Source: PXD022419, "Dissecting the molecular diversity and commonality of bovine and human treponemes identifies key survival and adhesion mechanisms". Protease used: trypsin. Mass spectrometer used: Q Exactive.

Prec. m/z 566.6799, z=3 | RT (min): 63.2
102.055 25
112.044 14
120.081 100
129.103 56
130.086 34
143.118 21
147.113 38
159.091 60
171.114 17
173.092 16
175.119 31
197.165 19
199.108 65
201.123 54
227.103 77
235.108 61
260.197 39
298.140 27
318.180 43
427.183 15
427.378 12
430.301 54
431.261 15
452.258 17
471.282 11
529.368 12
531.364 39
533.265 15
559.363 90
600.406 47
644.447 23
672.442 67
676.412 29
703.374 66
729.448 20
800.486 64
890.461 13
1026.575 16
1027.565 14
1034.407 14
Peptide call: KIFGILPEAEAVGLIK
Match probability: 0.99
Runners-up: none found
Formula: C81H136N18O21; Precursor mass error: +3.0 ppm; Matched intensity: 69%; Backbone bonds with an ion: 9 of 15; Protein: Pyruvate ferredoxin/flavodoxin oxidoreductase (TPE_0803, S6A867); Location: 568-583; Observed mass: 1697.018 Da; Cleavage: one end was not made by the enzyme
What each peak is:
m/z 120.081: imm F
m/z 559.363: b5
m/z 227.103: internal-PE
m/z 672.442: b6
m/z 199.108: internal-PE-CO
m/z 800.486: y8
m/z 129.103: y1-H2O
m/z 430.301: y4
m/z 600.406: y6
m/z 318.180: internal-IFG
m/z 260.197: y2
m/z 531.364: a5
m/z 147.113: y1
m/z 130.086: y1-NH3
m/z 298.140: internal-PEA
m/z 102.055: imm E
m/z 644.447: a6
m/z 143.118: internal-GI-CO
m/z 729.448: y7
m/z 171.114: internal-GI
m/z 1026.575: y10
m/z 427.183: internal-PEAE
m/z 431.261: internal-IFGI
m/z 529.368: y5